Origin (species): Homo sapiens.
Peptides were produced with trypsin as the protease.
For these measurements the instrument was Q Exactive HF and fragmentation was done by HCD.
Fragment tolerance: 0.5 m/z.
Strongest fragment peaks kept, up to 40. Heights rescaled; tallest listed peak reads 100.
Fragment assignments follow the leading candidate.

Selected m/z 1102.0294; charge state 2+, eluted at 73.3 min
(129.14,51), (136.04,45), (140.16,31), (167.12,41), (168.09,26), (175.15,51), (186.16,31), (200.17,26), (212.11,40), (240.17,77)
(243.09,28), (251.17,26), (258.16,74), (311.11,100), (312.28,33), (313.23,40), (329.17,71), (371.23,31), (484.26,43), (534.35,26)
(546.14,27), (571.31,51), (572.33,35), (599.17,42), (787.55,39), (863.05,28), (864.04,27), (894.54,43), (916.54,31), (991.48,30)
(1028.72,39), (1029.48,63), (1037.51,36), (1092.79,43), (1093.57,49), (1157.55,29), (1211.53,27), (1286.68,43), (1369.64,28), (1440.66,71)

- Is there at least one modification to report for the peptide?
  Yes. Modification list: oxidation on M8.

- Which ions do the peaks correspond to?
  175.15 -> y1; 546.14 -> y4; 787.55 -> y6; 916.54 -> y7; 1286.68 -> y10; 1037.51 -> y17^2; 258.16 -> b2; 329.17 -> b3; 240.17 -> b2-18; 311.11 -> b3-18; 1029.48 -> y8 or b9-17; 1157.55 -> y9 or b10-17; 1092.79 -> precursor-18^2

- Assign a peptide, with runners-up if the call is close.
  EQALQEAM[Oxidation]EQLEQLELER
Match probability: 0.99
Competing matches: none

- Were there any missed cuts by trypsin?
  No site was missed.

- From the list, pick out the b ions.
  b2 and b3.